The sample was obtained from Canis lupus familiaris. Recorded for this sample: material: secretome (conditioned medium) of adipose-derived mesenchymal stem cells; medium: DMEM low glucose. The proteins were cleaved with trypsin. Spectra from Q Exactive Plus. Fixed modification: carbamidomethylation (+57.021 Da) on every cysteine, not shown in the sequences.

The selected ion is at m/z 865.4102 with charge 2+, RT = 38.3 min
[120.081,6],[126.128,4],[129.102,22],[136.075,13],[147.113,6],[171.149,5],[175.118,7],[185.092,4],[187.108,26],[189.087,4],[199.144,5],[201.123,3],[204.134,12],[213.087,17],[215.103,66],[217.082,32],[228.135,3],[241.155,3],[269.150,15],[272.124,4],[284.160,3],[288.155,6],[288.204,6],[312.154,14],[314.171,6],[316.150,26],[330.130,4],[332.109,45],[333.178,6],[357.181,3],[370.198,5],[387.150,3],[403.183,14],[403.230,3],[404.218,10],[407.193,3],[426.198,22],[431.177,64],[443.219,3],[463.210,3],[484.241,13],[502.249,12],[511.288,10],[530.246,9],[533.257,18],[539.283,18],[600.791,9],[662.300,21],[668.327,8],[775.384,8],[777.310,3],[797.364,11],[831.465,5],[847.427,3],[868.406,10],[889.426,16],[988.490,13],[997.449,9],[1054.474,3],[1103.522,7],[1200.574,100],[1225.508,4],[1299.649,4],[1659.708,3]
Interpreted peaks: 129.10 [y1-H2O+] | 147.11 [y1+] | 185.09 [PD-CO internal] | 187.11 [a2+] | 189.09 [DT-CO internal] | 204.13 [y2+] | 213.09 [PD internal] | 215.10 [b2+] | 217.08 [DT internal] | 228.14 [NI internal] | 288.16 [a3+] | 312.15 [DVP internal] | 316.15 [b3+] | 330.13 [EEA internal] | 332.11 [DTD internal] | 333.18 [y3+] | 387.15 [EAEG internal] | 403.18 [a4+] | 404.22 [y4+] | 426.20 [PDVN internal] | 431.18 [b4+] | 502.25 [a5+] | 530.25 [b5+] | 533.26 [y5+] | 539.28 [PDVNI internal] | 600.79 [y11++] | 662.30 [y6+] | 668.33 [PDVNIE internal] | 775.38 [y7+] | 889.43 [y8+] | 988.49 [y9+] | 1103.52 [y10+] | 1200.57 [y11+] | 1299.65 [y12+]
Best match: VDTDVPDVNIEEAEGK, 99%
Share of listed intensity explained: 79%
Observed mass: 1728.806 Da
Residues whose order the peaks leave open: V1-D2